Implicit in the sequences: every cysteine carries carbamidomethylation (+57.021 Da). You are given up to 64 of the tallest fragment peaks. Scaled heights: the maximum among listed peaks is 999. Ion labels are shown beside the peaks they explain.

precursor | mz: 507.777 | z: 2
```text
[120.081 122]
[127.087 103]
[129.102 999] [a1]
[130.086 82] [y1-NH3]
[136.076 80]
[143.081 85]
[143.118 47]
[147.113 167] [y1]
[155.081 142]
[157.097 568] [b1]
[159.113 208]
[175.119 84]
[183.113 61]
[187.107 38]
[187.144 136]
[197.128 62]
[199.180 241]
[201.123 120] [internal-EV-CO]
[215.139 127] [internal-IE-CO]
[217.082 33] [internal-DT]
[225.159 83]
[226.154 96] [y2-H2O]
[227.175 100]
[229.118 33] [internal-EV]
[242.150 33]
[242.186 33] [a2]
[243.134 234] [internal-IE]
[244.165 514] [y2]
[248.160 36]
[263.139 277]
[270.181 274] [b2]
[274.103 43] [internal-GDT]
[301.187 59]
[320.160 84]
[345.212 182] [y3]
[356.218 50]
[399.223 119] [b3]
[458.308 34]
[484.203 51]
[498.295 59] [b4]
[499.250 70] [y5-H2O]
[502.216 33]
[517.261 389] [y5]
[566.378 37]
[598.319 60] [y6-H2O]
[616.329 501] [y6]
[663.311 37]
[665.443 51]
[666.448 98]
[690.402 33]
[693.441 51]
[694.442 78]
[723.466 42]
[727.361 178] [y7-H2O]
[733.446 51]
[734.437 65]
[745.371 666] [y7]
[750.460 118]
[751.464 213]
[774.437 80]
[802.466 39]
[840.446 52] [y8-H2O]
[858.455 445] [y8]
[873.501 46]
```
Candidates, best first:
1. [Carbamyl]-IIEVGDTPK [90%]
Formula: C44H75N11O16; Calculated mass: 1013.5393 Da; Explained intensity: 65%; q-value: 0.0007; Precursor neutral mass: 1013.539 Da; Residues whose order the peaks leave open: G5-D6

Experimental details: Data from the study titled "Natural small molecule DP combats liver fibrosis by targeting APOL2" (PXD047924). Organism of origin: Homo sapiens. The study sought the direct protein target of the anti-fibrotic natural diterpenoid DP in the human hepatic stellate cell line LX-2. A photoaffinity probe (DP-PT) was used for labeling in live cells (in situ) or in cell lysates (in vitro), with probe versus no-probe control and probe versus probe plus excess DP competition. Conditions of this sample: strain: LX-2; material: hepatic stellate cells (live-cell labeling); comparison: 20 µM DP-PT probe versus 20 µM DP-PT probe plus 100 µM DP. Cleavage enzyme: trypsin. Fragment spectra were generated by HCD and measured on Q Exactive.